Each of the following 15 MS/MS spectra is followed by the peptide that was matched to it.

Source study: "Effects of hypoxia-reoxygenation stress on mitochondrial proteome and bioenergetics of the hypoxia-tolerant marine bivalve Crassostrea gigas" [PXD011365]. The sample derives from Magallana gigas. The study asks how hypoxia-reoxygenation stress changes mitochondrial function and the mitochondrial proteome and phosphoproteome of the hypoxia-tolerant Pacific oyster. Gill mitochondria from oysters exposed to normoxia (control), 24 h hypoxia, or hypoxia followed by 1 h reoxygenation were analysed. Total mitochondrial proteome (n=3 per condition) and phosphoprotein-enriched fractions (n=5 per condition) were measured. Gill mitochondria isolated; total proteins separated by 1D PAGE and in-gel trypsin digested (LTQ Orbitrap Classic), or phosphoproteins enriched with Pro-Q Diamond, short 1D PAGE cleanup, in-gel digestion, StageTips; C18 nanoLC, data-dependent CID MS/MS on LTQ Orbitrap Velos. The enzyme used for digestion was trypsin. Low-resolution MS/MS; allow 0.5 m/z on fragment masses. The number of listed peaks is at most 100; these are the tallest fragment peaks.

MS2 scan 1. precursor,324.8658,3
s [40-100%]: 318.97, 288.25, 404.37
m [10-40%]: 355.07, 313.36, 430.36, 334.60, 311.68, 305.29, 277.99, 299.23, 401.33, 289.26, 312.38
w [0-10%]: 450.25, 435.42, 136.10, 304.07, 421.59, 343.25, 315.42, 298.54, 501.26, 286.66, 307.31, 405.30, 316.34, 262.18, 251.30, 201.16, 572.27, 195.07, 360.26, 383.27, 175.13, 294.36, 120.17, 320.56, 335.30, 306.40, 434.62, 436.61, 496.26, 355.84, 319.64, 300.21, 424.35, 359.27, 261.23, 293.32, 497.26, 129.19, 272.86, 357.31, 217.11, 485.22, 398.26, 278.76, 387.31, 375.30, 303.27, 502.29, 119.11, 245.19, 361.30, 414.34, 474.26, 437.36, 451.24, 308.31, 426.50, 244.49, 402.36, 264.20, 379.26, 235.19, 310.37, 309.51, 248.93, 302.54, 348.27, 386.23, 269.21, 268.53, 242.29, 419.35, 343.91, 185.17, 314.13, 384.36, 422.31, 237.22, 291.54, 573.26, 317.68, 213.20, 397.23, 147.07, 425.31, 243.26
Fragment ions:
prec-H2O+++ 318.97
y2 288.25
y5-H2O++ 299.23
y3 401.33
y1 175.13
y3 13C 402.36
Potential peptides:
1) QSAALTLLR (prob. 85%)
2) something else (prob. 15%)
PTMs: none | Calculated monoisotopic mass: 971.5764 Da | Share of listed intensity explained: 27% | Measured neutral mass: 971.576 Da | Residues whose order the peaks leave open: Q1-T6

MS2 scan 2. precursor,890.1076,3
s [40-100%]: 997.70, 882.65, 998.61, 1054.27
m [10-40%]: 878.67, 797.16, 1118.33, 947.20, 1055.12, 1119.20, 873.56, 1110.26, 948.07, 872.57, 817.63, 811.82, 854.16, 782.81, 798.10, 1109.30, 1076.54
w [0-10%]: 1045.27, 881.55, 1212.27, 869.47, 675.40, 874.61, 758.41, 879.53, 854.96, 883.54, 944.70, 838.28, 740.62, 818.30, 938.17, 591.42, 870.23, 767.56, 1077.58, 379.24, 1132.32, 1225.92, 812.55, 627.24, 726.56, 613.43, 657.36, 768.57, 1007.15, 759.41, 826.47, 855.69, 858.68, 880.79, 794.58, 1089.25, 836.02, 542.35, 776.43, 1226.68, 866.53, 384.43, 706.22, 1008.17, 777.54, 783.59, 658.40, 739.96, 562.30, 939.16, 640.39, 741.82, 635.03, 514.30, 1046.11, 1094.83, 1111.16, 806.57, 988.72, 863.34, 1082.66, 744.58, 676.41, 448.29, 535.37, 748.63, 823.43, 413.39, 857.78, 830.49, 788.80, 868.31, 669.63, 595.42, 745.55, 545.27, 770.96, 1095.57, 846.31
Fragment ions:
y18++ 997.70
y16++ or y7 882.65
y19++ 1054.27
y14++ 797.16
y20++ 1118.33
y17++ 947.20
y16-H2O++ 873.56
y22+++ 817.63
y15++ 854.16
y20-H2O++ 1109.30
b10 1076.54
y19-H2O++ 1045.27
b6 675.40
y6 767.56
b10 13C 1077.58
b7 776.43
b5 562.30
y9 1082.66
b6 13C 676.41
Potential peptides:
1) FASQQLTEGNPNIADLSDTHRPTR (prob. 99%)
PTMs: none | Calculated monoisotopic mass: 2667.3001 Da | Share of listed intensity explained: 41% | Measured neutral mass: 2667.301 Da | Residues whose order the peaks leave open: F1-A2, S3-Q4, E8-G9, P11-D15, L16-D18, T19-R24

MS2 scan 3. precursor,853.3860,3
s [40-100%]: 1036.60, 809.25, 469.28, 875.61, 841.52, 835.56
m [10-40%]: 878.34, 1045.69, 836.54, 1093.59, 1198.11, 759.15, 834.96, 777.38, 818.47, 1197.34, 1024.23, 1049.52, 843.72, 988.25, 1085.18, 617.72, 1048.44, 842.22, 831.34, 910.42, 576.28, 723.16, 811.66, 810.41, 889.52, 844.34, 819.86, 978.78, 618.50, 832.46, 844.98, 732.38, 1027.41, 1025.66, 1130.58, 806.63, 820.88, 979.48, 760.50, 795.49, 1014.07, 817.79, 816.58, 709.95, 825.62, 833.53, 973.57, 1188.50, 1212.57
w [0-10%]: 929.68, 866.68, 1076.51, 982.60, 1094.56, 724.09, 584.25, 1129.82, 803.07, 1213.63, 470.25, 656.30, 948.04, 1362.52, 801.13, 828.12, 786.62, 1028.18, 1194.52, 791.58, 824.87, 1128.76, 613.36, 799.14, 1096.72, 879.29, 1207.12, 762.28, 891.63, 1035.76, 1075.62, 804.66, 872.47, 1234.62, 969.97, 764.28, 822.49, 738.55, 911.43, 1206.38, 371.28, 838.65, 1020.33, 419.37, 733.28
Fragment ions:
b20-H2O++ 1036.60
y7 809.25
y4 469.28
b17++ 875.61
b8 878.34
b20++ 1045.69
b7 777.38
b19++ 988.25
b12++ 617.72
y8 910.42
y7 13C 810.41
b14++ 732.38
b10 1076.51
y5 584.25
y4 13C 470.25
b13 1362.52
b16++ 824.87
b8 13C 879.29
b12 1234.62
y8 13C 911.43
Potential peptides:
1) NPMFSAETPTGTQTANTPQDPPQQ (prob. 90%)
PTMs: none | Calculated monoisotopic mass: 2557.1391 Da | Share of listed intensity explained: 34% | Measured neutral mass: 2557.136 Da | Residues whose order the peaks leave open: N1-E7, P9-T10, G11-T12, A15-N16, P18-Q19, P21-Q24

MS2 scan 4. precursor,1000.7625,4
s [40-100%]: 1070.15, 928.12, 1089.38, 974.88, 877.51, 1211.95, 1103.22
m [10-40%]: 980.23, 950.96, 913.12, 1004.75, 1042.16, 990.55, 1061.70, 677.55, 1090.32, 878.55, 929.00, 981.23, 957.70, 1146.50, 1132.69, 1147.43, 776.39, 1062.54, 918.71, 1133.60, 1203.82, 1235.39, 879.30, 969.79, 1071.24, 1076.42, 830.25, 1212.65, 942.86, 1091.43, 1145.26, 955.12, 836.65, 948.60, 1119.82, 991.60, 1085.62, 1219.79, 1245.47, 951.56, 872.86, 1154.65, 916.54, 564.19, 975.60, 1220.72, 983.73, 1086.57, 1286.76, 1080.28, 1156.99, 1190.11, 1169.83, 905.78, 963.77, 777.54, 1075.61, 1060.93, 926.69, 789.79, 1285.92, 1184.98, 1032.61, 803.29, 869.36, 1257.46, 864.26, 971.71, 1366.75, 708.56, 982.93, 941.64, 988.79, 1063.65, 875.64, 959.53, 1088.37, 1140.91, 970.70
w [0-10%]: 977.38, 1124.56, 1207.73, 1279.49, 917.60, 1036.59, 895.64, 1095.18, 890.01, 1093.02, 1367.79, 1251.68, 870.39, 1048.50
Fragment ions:
b24+++ 928.12
b19++ 1089.38
y8 877.51
y22++ 1211.95
b28+++ 1042.16
y9 990.55
y10 1061.70
y6 677.55
y8 13C 878.55
y11 1132.69
y7 776.39
y10 13C 1062.54
y11 13C 1133.60
y9 13C 991.60
y12 1219.79
y5 564.19
y12 13C 1220.72
y7 13C 777.54
y13 1366.75
b9 959.53
y13 13C 1367.79
Potential peptides:
1) SPLPNHVITMLNNFPHNLHPMTQFSAAITVLNSESK (prob. 99%)
PTMs: none | Calculated monoisotopic mass: 3999.0135 Da | Share of listed intensity explained: 29% | Measured neutral mass: 3999.021 Da | Residues whose order the peaks leave open: S1-T9, M10-F14, P15-H19, P20-Q23, N32-K36

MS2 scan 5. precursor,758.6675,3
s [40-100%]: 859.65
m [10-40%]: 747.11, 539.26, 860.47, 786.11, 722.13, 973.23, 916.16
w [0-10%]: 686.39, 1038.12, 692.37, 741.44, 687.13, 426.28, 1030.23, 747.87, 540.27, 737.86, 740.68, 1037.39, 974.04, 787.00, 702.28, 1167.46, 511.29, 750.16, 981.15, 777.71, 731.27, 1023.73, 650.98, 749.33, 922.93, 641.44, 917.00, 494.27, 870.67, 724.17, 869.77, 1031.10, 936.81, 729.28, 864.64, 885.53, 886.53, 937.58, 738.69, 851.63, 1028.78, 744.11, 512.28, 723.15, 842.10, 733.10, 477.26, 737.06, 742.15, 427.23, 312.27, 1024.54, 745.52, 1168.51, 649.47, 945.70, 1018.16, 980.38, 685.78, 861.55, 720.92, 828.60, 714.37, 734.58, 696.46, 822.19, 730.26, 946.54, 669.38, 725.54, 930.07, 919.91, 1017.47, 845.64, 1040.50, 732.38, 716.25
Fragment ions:
y14++ 859.65
b5-H2O 539.26
y13++ 786.11
y12++ 722.13
y16++ 973.23
y15++ 916.16
b4-H2O 426.28
y17++ 1037.39
y6-NH3 702.28
y10++ 650.98
b4-H2O 13C 427.23
Potential peptides:
1) EAENIFQAAEEC(cam)YGEKEEK (prob. 90%)
PTMs: carbamidomethylation on C12 | Calculated monoisotopic mass: 2272.9794 Da | Share of listed intensity explained: 51% | Measured neutral mass: 2272.981 Da | Residues whose order the peaks leave open: E1-A2, E10-K19

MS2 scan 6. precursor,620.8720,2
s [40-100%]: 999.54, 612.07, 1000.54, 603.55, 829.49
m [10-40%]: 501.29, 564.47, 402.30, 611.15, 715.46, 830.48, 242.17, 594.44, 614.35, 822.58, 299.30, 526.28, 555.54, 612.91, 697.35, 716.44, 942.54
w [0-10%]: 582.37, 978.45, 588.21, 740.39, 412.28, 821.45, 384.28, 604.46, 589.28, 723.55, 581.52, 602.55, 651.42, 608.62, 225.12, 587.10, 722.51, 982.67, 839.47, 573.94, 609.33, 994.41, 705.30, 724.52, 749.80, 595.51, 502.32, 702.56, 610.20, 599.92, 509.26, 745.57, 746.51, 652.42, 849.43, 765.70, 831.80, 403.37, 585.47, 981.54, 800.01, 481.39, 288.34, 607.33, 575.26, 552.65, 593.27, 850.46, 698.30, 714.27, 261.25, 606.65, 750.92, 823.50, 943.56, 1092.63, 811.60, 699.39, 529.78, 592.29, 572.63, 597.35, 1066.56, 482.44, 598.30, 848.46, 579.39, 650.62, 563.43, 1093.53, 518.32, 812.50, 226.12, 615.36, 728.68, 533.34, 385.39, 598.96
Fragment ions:
y9 999.54
prec-H2O++ 612.07
y9 13C 1000.54
y7 829.49
y4 501.29
y10++ 564.47
y3 402.30
y6 715.46
y7 13C 830.48
b2 242.17
y5 614.35
b3 299.30
b5 526.28
y10-H2O++ 555.54
y6-H2O 697.35
y6 13C 716.44
y8 942.54
b7 740.39
b4 412.28
b8-H2O 821.45
b2-NH3 225.12
b7-H2O 722.51
b8 839.47
b6-H2O 609.33
y4 13C 502.32
b5-NH3 509.26
y3 13C 403.37
y9-H2O 981.54
y2 288.34
y6-H2O 13C 698.30
y8 13C 943.56
y5-NH3 597.35
b10 1066.56
y5 13C 615.36
Potential peptides:
1) IQGLNTLVNLR (prob. 99%)
PTMs: none | Calculated monoisotopic mass: 1239.7299 Da | Share of listed intensity explained: 59% | Measured neutral mass: 1239.729 Da | Residues whose order the peaks leave open: none

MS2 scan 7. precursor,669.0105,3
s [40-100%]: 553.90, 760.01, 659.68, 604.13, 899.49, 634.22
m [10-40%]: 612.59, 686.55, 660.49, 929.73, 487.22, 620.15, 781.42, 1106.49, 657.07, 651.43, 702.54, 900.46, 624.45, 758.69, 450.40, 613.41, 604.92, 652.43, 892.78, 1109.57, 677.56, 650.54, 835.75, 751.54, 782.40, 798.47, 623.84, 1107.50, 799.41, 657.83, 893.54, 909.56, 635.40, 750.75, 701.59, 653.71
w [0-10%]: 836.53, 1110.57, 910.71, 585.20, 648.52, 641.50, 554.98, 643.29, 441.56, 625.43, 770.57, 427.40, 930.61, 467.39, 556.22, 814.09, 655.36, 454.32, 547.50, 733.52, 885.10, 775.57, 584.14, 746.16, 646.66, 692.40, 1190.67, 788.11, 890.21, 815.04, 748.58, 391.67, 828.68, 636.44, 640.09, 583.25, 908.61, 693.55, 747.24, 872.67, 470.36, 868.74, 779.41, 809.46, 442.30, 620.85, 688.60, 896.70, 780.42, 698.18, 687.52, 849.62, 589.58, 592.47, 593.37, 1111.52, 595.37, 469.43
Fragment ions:
y9++ 553.90
b12++ 760.01
y10++ or b10-H2O++ 604.13
b7 899.49
y5 634.22
b10++ 612.59
b11++ 686.55
y4 487.22
y6 781.42
y9 1106.49
b7 13C 900.46
b7++ 450.40
y6 13C 782.40
b6 798.47
y9 13C 1107.50
y5 13C 635.40
Potential peptides:
1) RLDNIWTPDLFFPNEK (prob. 99%)
PTMs: none | Calculated monoisotopic mass: 2004.0105 Da | Share of listed intensity explained: 37% | Measured neutral mass: 2004.010 Da | Residues whose order the peaks leave open: R1-W6, P8-L10, P13-K16

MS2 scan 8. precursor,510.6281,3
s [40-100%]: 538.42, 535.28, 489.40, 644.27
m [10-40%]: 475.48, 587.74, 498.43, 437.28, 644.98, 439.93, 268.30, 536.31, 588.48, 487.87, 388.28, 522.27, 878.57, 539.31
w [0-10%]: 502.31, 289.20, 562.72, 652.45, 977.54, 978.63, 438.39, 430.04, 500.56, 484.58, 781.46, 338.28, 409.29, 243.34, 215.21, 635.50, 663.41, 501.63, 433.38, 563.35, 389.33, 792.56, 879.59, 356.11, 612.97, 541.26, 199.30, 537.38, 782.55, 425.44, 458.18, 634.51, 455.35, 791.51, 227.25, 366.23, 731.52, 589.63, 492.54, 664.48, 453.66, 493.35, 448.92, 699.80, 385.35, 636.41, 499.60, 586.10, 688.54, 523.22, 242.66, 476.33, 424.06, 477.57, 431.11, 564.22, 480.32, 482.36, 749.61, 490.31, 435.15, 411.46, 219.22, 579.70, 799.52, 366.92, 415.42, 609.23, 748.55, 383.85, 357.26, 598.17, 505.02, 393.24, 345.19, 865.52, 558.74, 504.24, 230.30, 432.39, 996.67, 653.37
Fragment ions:
y9++ 538.42
y4 535.28
b9-H2O++ 489.40
y11++ 644.27
y10++ 587.74
b9++ 498.43
b4-H2O 437.28
b8-H2O++ 439.93
y4++ 268.30
y4 13C 536.31
y8++ 487.87
y3 388.28
b8-H2O 878.57
y2 289.20
b9-H2O 977.54
b4-H2O 13C 438.39
a2 215.21
y3 13C 389.33
b8-H2O 13C 879.59
b3 356.11
y5 634.51
b4 455.35
y6++ 366.23
y6 731.52
b8++ 448.92
Potential peptides:
1) EILVTKDPVFVNR (prob. 99%)
PTMs: none | Calculated monoisotopic mass: 1528.8613 Da | Share of listed intensity explained: 62% | Measured neutral mass: 1528.862 Da | Residues whose order the peaks leave open: E1-I2, K6-D7, N12-R13

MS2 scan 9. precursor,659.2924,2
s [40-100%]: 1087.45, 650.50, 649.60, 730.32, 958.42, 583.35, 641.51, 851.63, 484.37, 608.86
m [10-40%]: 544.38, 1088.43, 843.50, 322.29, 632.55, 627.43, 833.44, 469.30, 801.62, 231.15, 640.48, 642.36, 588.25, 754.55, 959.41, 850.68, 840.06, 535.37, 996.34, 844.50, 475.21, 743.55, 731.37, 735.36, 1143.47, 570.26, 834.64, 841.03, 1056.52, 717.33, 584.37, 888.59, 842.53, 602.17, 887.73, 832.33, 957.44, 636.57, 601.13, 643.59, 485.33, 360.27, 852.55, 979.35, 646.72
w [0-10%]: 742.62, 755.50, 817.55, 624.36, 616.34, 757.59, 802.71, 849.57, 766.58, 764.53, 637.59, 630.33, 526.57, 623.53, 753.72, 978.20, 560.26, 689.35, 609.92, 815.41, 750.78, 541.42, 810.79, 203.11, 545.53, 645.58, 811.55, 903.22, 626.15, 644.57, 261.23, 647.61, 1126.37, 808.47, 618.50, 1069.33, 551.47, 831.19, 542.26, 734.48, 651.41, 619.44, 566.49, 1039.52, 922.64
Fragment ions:
y8 1087.45
prec-H2O++ 650.50
y5 730.32
y7 958.42
y4 583.35
y9++ 608.86
y8++ 544.38
y8 13C 1088.43
y6 843.50
y2 322.29
y3 469.30
b2 231.15
b5 588.25
y7 13C 959.41
y6 13C 844.50
b4 475.21
y5 13C 731.37
b6 735.36
b9 1143.47
b5-H2O 570.26
b6-H2O 717.33
y4 13C 584.37
b7-NH3 832.33
b3 360.27
a2 203.11
Potential peptides:
1) TEEDLM(ox)NFFR (prob. 99%)
PTMs: oxidation on M6 | Calculated monoisotopic mass: 1316.5707 Da | Share of listed intensity explained: 44% | Measured neutral mass: 1316.570 Da | Residues whose order the peaks leave open: none

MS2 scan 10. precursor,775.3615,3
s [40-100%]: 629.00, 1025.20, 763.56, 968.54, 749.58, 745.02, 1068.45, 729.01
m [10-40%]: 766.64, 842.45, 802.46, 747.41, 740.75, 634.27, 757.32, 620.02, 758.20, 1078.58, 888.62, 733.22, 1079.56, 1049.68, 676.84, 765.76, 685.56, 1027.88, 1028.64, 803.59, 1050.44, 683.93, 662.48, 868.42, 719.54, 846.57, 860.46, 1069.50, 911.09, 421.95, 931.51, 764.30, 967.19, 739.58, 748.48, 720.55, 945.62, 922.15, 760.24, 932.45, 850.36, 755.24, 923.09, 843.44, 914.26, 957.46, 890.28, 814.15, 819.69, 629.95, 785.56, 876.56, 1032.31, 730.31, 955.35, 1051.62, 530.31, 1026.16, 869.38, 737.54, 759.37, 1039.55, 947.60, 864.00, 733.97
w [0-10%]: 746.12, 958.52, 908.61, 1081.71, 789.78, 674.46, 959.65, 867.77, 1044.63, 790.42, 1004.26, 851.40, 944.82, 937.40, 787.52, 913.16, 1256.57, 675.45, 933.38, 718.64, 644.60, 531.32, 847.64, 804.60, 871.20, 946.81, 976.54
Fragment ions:
y10++ 629.00
b11 1068.45
y12++ 729.01
y6 842.45
b13++ 634.27
y11++ 685.56
b9 868.42
b11 13C 1069.50
b9-H2O 850.36
b8 755.24
y6 13C 843.44
y7 957.46
y13++ 785.56
b10 955.35
b9 13C 869.38
b17++ 864.00
b16++ 790.42
b9-H2O 13C 851.40
y10 1256.57
Potential peptides:
1) SDGSASSYISLPTTDPFYLM(ox)R (prob. 90%)
PTMs: oxidation on M20 | Calculated monoisotopic mass: 2323.0678 Da | Share of listed intensity explained: 23% | Measured neutral mass: 2323.063 Da | Residues whose order the peaks leave open: S1-Y8, P12-T13, Y18-R21

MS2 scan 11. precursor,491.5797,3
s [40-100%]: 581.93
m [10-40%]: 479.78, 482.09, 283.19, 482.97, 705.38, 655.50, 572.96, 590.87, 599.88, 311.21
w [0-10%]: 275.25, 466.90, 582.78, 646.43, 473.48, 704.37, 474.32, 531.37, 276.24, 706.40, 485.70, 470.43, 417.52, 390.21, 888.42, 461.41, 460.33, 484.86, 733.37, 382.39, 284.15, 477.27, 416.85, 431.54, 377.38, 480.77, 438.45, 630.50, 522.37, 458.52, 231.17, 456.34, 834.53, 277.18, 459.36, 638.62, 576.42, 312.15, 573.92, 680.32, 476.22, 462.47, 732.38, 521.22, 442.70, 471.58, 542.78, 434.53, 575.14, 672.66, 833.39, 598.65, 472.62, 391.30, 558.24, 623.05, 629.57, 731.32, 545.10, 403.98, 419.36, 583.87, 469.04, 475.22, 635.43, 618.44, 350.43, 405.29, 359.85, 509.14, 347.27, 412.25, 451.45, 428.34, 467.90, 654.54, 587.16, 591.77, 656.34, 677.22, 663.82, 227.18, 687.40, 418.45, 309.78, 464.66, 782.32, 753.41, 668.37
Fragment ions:
y10++ 581.93
a2 283.19
y10-H2O++ 572.96
b10-H2O++ 590.87
b10++ 599.88
b2 311.21
y2 275.25
y8++ 466.90
y11-H2O++ 646.43
y9++ 531.37
y3 390.21
y6 733.37
y3 13C 391.30
Potential peptides:
1) YFTEAKDEVDKK (prob. 99%)
PTMs: none | Calculated monoisotopic mass: 1471.7195 Da | Share of listed intensity explained: 41% | Measured neutral mass: 1471.717 Da | Residues whose order the peaks leave open: Y1-F2, A5-K6, D7-V9

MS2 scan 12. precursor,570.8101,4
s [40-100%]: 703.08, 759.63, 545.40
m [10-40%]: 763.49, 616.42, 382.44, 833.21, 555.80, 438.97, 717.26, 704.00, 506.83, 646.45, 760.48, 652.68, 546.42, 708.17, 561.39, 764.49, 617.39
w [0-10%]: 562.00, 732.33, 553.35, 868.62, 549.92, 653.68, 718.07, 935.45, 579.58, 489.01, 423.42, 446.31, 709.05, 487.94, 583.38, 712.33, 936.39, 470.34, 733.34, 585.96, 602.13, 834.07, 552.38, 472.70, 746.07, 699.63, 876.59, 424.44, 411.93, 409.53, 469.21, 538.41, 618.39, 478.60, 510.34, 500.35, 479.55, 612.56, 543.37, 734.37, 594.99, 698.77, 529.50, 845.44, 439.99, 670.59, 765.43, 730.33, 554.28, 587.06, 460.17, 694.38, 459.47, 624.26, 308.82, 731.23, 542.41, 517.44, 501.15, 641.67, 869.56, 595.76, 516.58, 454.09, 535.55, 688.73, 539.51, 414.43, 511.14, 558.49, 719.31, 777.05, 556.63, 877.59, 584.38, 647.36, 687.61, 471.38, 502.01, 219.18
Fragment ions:
b12++ 703.08
b13++ 759.63
y5 545.40
y7 763.49
y6 616.42
y7++ 382.44
b14++ 833.21
b14+++ 555.80
y8++ 438.97
b13+++ 506.83
b11++ 646.45
y5 13C 546.42
y7 13C 764.49
y6 13C 617.39
y15+++ 553.35
b15++ 868.62
b8 935.45
y4 446.31
b8 13C 936.39
y8 876.59
b4 510.34
b5 624.26
y8 13C 877.59
Potential peptides:
1) NEHENPTIKDLILFAVDIAK (prob. 99%)
PTMs: none | Calculated monoisotopic mass: 2279.2161 Da | Share of listed intensity explained: 59% | Measured neutral mass: 2279.211 Da | Residues whose order the peaks leave open: N1-E4, P6-I8, K9-L11, D17-K20

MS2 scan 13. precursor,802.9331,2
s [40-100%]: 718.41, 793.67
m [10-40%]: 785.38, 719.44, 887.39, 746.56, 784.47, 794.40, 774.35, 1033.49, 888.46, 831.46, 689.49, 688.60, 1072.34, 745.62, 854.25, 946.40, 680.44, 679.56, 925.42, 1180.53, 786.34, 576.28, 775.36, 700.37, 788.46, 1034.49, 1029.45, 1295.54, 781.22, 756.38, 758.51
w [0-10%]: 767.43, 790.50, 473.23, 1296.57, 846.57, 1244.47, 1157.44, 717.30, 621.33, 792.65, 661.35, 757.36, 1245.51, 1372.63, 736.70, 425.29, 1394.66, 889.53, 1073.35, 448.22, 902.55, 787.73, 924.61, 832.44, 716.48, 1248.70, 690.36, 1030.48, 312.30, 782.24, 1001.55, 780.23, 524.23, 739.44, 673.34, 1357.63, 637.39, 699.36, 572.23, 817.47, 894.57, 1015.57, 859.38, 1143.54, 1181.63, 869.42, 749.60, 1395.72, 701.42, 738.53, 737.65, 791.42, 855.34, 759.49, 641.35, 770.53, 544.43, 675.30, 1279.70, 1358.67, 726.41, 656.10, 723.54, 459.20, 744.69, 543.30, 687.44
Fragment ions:
y6 718.41
prec-H2O++ 793.67
y6 13C 719.44
b8 887.39
y13++ 746.56
b7 774.35
y9 1033.49
y7 831.46
y8 946.40
y10 1180.53
b7 13C 775.36
y6-H2O 700.37
y9 13C 1034.49
y11 1295.54
b7-H2O 756.38
y11 13C 1296.57
b11 1244.47
y5 621.33
b11 13C 1245.51
b4 425.29
y12 1394.66
y7 13C 832.44
y4 524.23
b12 1357.63
b5 572.23
y9-H2O 1015.57
a8 859.38
y10 13C 1181.63
b8-H2O 869.42
y12 13C 1395.72
b6-H2O 641.35
b12 13C 1358.67
Potential peptides:
1) LPVDFSDIPPYLTK (prob. 99%)
PTMs: none | Calculated monoisotopic mass: 1603.8498 Da | Share of listed intensity explained: 46% | Measured neutral mass: 1603.852 Da | Residues whose order the peaks leave open: T13-K14

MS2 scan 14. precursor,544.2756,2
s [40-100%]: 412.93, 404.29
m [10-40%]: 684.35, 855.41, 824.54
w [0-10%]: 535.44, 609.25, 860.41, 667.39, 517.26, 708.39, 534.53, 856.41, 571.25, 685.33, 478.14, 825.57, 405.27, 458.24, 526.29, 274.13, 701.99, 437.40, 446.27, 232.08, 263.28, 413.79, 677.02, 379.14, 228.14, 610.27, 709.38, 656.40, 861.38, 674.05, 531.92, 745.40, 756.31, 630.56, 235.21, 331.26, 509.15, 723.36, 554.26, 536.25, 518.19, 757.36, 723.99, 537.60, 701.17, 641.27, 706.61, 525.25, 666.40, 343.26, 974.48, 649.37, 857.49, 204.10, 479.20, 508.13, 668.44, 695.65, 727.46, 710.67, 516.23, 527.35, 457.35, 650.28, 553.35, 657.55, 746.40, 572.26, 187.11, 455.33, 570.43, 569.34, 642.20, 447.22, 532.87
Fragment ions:
y3 404.29
b6 684.35
prec-H2O++ 535.44
y7 860.41
b6-NH3 667.39
y4 517.26
b5 571.25
b6 13C 685.33
y3 13C 405.27
b4 458.24
b2 228.14
a6 656.40
y7 13C 861.38
y6 745.40
b5-NH3 554.26
y4 13C 518.19
b6-NH3 13C 668.44
y6 13C 746.40
b5 13C 572.26
Potential peptides:
1) INDDLIPC(cam)K (prob. 99%)
PTMs: carbamidomethylation on C8 | Calculated monoisotopic mass: 1086.5379 Da | Share of listed intensity explained: 35% | From protein: Natterin-4 (CGI_10014616, K1P329) | Species: Magallana gigas | Measured neutral mass: 1086.537 Da | Residues whose order the peaks leave open: I1-N2, P7-K9

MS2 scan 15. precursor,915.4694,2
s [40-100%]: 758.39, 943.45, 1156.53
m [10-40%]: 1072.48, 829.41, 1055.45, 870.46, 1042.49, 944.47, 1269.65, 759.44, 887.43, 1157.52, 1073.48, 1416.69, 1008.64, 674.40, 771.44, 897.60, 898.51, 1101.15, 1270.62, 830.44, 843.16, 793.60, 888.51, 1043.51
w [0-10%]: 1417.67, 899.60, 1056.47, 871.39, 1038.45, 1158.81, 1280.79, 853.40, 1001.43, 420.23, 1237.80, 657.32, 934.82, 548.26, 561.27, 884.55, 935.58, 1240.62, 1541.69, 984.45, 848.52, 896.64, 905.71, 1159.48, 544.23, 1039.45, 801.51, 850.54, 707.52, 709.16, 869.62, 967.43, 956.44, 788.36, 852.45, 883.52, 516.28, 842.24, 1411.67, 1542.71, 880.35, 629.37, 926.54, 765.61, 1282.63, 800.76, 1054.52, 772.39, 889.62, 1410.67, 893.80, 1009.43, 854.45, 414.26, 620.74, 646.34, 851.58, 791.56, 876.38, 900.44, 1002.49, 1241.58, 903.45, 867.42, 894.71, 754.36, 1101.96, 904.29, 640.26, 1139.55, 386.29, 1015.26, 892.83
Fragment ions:
y7 758.39
y9 943.45
y11 1156.53
b10 1072.48
y8 829.41
b10-NH3 1055.45
b8-NH3 870.46
y10 1042.49
y9 13C 944.47
y12 1269.65
y7 13C 759.44
b8 887.43
y11 13C 1157.52
b10 13C 1073.48
y13 1416.69
b6 674.40
b7-NH3 771.44
y12 13C 1270.62
y8 13C 830.44
b8 13C 888.51
y10 13C 1043.51
y13 13C 1417.67
b10-NH3 13C 1056.47
b8-NH3 13C 871.39
b9 1001.43
y4 420.23
b6-NH3 657.32
y5 548.26
b5 561.27
b14 1541.69
b9-NH3 984.45
b5-NH3 544.23
b7 788.36
b13 13C 1411.67
b14 13C 1542.71
b12 1282.63
b10-H2O 1054.52
b7-NH3 13C 772.39
b13 1410.67
b4 414.26
a6 646.34
b9 13C 1002.49
y11-NH3 1139.55
Potential peptides:
1) GENIFLNVNAPLQMGGR (prob. 99%)
PTMs: none | Calculated monoisotopic mass: 1828.9254 Da | Share of listed intensity explained: 69% | Measured neutral mass: 1828.924 Da | Residues whose order the peaks leave open: G1-I4, P11-L12, G15-R17